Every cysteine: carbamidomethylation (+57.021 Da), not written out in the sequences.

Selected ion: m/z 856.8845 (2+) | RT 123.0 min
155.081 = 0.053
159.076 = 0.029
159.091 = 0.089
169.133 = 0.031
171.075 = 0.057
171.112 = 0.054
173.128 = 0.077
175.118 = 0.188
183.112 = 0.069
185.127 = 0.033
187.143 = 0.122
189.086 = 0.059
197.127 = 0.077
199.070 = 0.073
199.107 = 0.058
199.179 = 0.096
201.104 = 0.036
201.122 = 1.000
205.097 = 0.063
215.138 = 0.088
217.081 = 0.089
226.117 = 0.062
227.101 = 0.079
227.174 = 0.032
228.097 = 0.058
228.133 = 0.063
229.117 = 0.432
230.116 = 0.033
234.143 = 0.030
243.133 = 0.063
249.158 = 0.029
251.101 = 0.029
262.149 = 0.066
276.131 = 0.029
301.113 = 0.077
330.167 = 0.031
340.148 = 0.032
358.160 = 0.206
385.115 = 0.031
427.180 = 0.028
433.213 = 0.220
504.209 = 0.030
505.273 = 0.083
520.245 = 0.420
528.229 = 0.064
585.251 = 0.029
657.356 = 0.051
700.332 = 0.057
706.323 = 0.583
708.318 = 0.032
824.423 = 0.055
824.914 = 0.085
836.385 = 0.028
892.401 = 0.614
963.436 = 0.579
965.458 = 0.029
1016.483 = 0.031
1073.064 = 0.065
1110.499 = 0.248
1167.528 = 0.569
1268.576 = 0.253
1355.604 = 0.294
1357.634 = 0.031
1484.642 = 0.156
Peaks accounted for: y1 +R = 175.118, y2 +S = 262.149, y4 +GN = 433.213, y5 +S = 520.245, y6 +W = 706.323, y7 +W = 892.401, y8 +A = 963.436, y9 +F = 1110.499, y10 +G = 1167.528, y11 +T = 1268.576, y12 +S = 1355.604, y13 +E = 1484.642, b2 +DI = 229.117, b3 +E = 358.160, b3-H2O = 340.148, b4-H2O = 427.180, b5-H2O = 528.229, b6-H2O = 585.251, a2 = 201.122, a3 = 330.167, int TG = 159.076, int ST-H2O = 171.075, int ST = 189.086, int ES-H2O = 199.070, int GF = 205.097, int IE-CO = 215.138, int ES = 217.081, int IE = 243.133, int GFA = 276.131, immonium W = 159.091
Interpretation: DIESTGFAWWSGNSR, probability 0.99
Mods: none
Monoisotopic mass: 1711.7590 Da
Mass error: -2.7 ppm
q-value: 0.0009
Measured neutral mass: 1711.754 Da
Residues whose order the peaks leave open: D1-I2, G12-N13

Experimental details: Cleavage enzyme: trypsin. The mass spectrometer used for acquisition was Q Exactive.